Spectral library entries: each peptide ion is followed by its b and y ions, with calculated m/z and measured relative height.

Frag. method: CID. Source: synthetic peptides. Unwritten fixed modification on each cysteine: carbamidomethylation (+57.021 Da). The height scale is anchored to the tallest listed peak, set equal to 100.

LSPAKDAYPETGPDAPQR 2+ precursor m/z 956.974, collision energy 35
298.176=1 b3
369.213=3 b4
400.230=7 y3
471.267=43 y4
472.248=11 b9++
497.308=1 b5
534.259=1 y10++
536.769=1 b10++
586.294=1 y5
587.293=1 b11++
612.335=5 b6
651.310=1 y12++
664.330=1 b13++
683.347=10 y6
683.372=10 b7
740.369=10 y7
757.362=1 b15++
772.871=10 y14++
841.416=12 y8
846.436=39 b8
856.916=72 y16++
869.918=1 b17++
900.432=6 y17++
943.488=1 b9
970.459=2 y9
1067.512=100 y10
1072.531=5 b10
1173.579=4 b11
1230.575=21 y11
1230.600=21 b12
1301.612=18 y12
1327.653=1 b13
1416.639=19 y13
1442.680=26 b14
1513.717=6 b15
1544.734=2 y14
1610.770=1 b16
1615.771=1 y15
1738.828=1 b17

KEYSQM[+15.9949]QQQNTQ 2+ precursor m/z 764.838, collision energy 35
248.124=25 y2
421.208=93 b3
456.200=11 b7++
490.226=54 y4
508.240=26 b4
584.259=13 b9++
618.284=25 y5
636.299=48 b5
641.280=5 b10++
691.804=94 b11++
746.343=31 y6
893.378=35 y7
911.393=100 b7
1021.437=10 y8
1039.451=69 b8
1108.469=20 y9
1167.510=100 b9
1271.532=16 y10
1281.553=84 b10
1382.600=28 b11
1400.575=9 y11

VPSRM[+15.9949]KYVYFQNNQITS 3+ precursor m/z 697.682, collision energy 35
197.128=1 b2
207.098=2 y2
284.160=1 b3
294.152=1 b5++
320.182=1 y3
358.200=1 b6++
439.731=1 b7++
440.262=1 b4
448.240=1 y4
489.266=4 b8++
562.283=1 y5
570.797=3 b9++
587.297=1 b5
644.331=3 b10++
676.326=2 y6
708.361=3 b11++
715.392=1 b6
765.382=2 b12++
804.385=1 y7
822.404=3 b13++
826.393=1 y13++
878.455=2 b7
886.433=29 b14++
904.443=1 y14++
942.975=100 b15++
947.959=1 y15++
951.453=1 y8
977.524=1 b8
993.499=7 b16++
996.486=1 y16++
1114.516=1 y9
1140.587=1 b9
1213.585=1 y10
1287.655=1 b10
1376.648=1 y11
1643.800=1 b13

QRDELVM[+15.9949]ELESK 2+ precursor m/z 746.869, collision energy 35
234.145=42 y2
285.167=6 b2
363.187=14 y3
371.198=6 b6++
400.194=19 b3
426.213=6 y7++
476.271=48 y4
509.237=10 b8++
529.237=25 b4
547.276=21 y9++
565.779=12 b9++
605.314=18 y5
630.300=11 b10++
642.321=18 b5
673.816=25 b11++
682.840=38 y11++
741.389=10 b6
752.349=16 y6
851.418=11 y7
888.424=18 b7
964.502=21 y8
1017.467=45 b8
1093.545=20 y9
1130.551=32 b9
1208.572=20 y10
1259.594=100 b10
1346.626=24 b11
1364.673=9 y11

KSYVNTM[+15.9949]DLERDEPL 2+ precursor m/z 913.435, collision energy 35
358.197=2 y3
379.198=1 b3
420.700=1 b7++
436.230=1 y7++
473.224=1 y4
478.213=15 b8++
478.266=15 b4
567.261=5 y9++
592.309=4 b5
599.276=2 b10++
629.325=16 y5
677.327=8 b11++
693.357=3 b6
724.340=3 y12++
734.840=25 b12++
758.368=17 y6
799.362=100 b13++
805.872=6 y13++
840.392=12 b7
849.388=32 y14++
871.452=31 y7
955.419=19 b8
986.479=7 y8
1068.503=3 b9
1133.514=8 y9
1197.546=8 b10
1234.562=8 y10
1348.605=21 y11
1353.647=1 b11
1447.673=6 y12
1468.674=8 b12
1597.716=11 b13
1610.737=3 y13
1697.769=8 y14

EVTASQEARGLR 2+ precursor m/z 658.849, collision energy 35
229.118=4 b2
288.203=2 y2
330.166=4 b3
345.224=21 y3
351.206=1 y6++
401.203=1 b4
415.236=4 y7++
458.752=7 y8++
488.235=3 b5
494.270=11 y9++
501.326=3 y4
515.252=1 b10++
544.794=22 y10++
571.794=4 b11++
572.363=50 y5
594.328=100 y11++
616.294=3 b6
701.405=5 y6
745.336=7 b7
816.373=1 b8
829.464=2 y7
916.496=7 y8
972.474=15 b9
987.533=3 y9
1029.496=7 b10
1088.581=3 y10
1142.580=39 b11
1187.649=1 y11

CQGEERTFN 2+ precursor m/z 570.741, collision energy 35
269.143=1 y4++
280.129=9 y2
289.096=34 b2
333.664=1 y5++
346.118=6 b3
380.656=1 b6++
381.177=3 y3
398.185=1 y6++
426.696=1 y7++
431.180=7 b7++
475.161=15 b4
490.725=66 y8++
504.714=72 b8++
537.278=16 y4
604.203=4 b5
666.321=33 y5
760.304=12 b6
795.363=10 y6
852.385=100 y7
861.352=16 b7
980.443=1 y8
1008.420=21 b8